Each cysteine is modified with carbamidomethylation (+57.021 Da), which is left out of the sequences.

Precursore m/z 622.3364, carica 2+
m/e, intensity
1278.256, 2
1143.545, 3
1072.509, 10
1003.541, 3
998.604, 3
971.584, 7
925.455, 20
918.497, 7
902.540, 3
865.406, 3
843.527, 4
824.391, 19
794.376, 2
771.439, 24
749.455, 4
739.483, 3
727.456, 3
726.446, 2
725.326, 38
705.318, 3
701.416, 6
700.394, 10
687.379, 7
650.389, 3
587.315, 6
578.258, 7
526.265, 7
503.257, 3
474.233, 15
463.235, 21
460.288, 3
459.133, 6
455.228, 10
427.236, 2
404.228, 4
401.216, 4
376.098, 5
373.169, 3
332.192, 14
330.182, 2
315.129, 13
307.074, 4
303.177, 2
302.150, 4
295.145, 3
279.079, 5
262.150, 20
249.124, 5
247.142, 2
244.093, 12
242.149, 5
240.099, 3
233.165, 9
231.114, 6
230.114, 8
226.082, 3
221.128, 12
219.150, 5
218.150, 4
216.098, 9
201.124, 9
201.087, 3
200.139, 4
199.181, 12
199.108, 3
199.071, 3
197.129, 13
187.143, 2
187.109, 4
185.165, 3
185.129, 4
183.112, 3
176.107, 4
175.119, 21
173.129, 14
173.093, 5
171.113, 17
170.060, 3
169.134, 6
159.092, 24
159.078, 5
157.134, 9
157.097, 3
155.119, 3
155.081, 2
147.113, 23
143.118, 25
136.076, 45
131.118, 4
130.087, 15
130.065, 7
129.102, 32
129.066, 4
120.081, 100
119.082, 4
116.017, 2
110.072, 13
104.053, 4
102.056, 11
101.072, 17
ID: EPVFALIPDSR
Posterior probability: 99%
PTMs: none
Calculated monoisotopic mass: 1242.6608 Da
Error: -2.1 ppm
Explained intensity: 26%
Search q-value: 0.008
Neutral mass: 1242.658 Da
Residues whose order the peaks leave open: E1-V3, P8-D9
Assigned peaks: 120.081 immonium F; 771.439 y7; 175.119 y1; 262.150 y2; 474.233 y4; 102.056 a1; 455.228 b4-H2O; 700.394 y6; 918.497 y8; 526.265 b5-H2O; 587.315 y5; 199.108 a2

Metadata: The sample was taken from Trypanosoma brucei. Experimental condition: material: cells; time: bloodstream form. Peptides were produced with trypsin as the protease. Analysis was carried out on Q Exactive. Processing: isotope clusters collapsed and converted to charge 1; other peaks left as measured.